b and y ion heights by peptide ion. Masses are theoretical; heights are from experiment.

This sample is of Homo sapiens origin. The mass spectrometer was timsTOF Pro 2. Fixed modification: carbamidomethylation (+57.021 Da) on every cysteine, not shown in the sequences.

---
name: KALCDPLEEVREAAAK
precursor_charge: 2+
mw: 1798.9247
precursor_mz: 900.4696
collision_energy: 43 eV
mz: [473.254,489.267,588.281,744.436,873.479,927.460,1002.521,1212.658,1311.673,1327.685]
rel: [630,553,999,466,97,485,291,223,97,427]
ann: ["b4","y5","b5","y7","y8","b8","y9","y11","b11","y12"]

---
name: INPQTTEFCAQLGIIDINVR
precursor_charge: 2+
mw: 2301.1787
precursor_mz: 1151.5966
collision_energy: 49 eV
mz: [388.230,453.246,554.293,655.341,729.425,1012.615,1140.674,1162.520,1290.578,1403.662]
rel: [542,999,284,579,444,579,530,407,123,345]
ann: ["y3","b4","b5","b6","y6","y9","y10","b10","b11","b12"]

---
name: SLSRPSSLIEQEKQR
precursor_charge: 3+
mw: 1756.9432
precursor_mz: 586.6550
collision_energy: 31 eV
mz: [201.123,288.155,344.690,431.272,444.257,465.754,560.315,628.341,657.854,664.346,688.374,715.373,735.905,779.421,817.416,828.457,930.500,941.541,1070.584,1198.643,1314.701,1327.685]
rel: [396,591,373,344,689,781,827,580,368,362,723,626,494,465,999,792,103,465,368,545,287,356]
ann: ["b2","b3","y5++","y3","b4","y7++","y4","b6","y11++","b12++","y5","b7","y12++","y13++","y6","b8","y7","b9","b10","b11","y11","b12"]

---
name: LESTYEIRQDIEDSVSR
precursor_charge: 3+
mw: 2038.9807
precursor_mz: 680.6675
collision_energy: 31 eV
mz: [243.134,330.166,431.214,563.278,594.277,659.341,692.321,723.320,723.863,796.876,805.394,855.918,899.434,963.956]
rel: [680,304,514,514,702,659,586,376,702,999,898,239,767,695]
ann: ["b2","b3","b4","y5","b5","y11++","y6","b6","y12++","b13++","y13++","y14++","y15++","y16++"]

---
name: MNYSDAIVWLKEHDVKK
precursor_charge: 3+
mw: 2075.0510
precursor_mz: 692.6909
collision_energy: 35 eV
mz: [246.091,374.276,442.253,591.835,626.362,755.405,790.943,834.459,883.500,915.991,973.013]
rel: [712,68,999,62,472,417,581,472,356,342,869]
ann: ["b2","y3","y7++","y9++","y5","y6","y13++","y14++","y7","y15++","y16++"]

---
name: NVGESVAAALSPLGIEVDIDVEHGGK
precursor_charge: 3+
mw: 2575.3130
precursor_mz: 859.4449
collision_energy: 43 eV
mz: [214.119,261.156,271.140,398.215,400.183,487.215,527.257,534.770,586.283,599.291,626.326,657.320,684.344,728.357,741.353,789.412,799.394,832.928,854.437,889.470,912.479,924.989,960.507,969.464,996.026,999.511,1045.560,1068.532,1089.076,1153.597,1182.108,1197.575,1266.669,1310.659,1367.680,1577.817,1664.849]
rel: [342,389,376,407,138,549,424,359,484,415,307,199,372,147,307,999,432,229,459,281,260,199,506,476,368,95,415,195,298,346,411,255,359,229,324,190,208]
ann: ["b2","y3","b3","y4","b4","b5","y5","y10++","b6","y11++","y6","b7","y13++","b8","y7","y15++","b9","y16++","y8","y17++","b10","y18++","y19++","y9","y20++","b11","y21++","y10","y22++","y23++","y24++","y11","b14","y12","y13","y15","y16"]

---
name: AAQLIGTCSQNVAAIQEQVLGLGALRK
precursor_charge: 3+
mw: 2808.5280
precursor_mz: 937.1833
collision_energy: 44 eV
mz: [271.140,384.224,416.298,487.335,497.308,544.357,554.330,655.377,656.391,657.441,712.933,714.462,783.970,815.408,827.546,926.615,954.555,998.071,1054.673,1078.086,1128.610,1157.121,1183.716,1213.663,1270.205,1311.774,1334.234,1424.858,1495.896,1566.933]
rel: [430,951,266,446,478,404,197,393,452,691,414,292,298,367,531,181,436,510,292,244,441,324,367,999,170,462,505,234,298,197]
ann: ["b3","b4","y3","y4","b5","y5","b6","b7","y12++","y6","y13++","y7","y15++","b8","y8","y9","y18++","y19++","y10","y20++","y21++","y22++","y11","y23++","y24++","y12","y25++","y13","y14","y15"]

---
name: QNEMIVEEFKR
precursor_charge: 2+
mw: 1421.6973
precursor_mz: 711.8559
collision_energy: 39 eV
mz: [243.109,372.151,450.282,503.192,579.325,616.276,708.367,807.436,844.387,920.520,1051.560,1180.603,1294.646]
rel: [481,567,302,358,333,333,654,617,401,999,314,191,574]
ann: ["b2","b3","y3","b4","y4","b5","y5","y6","b7","y7","y8","y9","y10"]

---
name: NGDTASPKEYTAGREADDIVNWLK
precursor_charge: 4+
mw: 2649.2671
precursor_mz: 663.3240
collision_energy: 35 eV
mz: [446.276,459.183,560.319,618.281,659.388,743.886,772.472,789.363,824.882,875.942,887.499,900.406,940.463,1053.037]
rel: [514,486,495,588,644,654,719,523,803,999,290,290,635,625]
ann: ["y3","b5","y4","b12++","y5","y13++","y6","b15++","b16++","y15++","y7","b9","y16++","y18++"]

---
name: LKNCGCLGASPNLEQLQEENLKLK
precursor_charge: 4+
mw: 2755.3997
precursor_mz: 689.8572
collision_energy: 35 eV
mz: [260.197,423.702,501.376,516.260,686.378,693.337,733.312,742.920,744.461,848.467,873.504,891.983,903.418,927.502,956.013,974.455,1001.563,1012.555,1061.487,1114.647,1121.081,1201.096,1242.705,1258.118]
rel: [453,204,416,426,934,906,943,675,712,537,555,860,296,814,740,240,398,971,638,83,684,490,204,999]
ann: ["y2","b7++","y4","b4","y11++","b13++","b6","y12++","y6","y14++","y7","y15++","b8","y16++","y17++","b9","y8","y18++","b10","y9","y20++","y21++","y10","y22++"]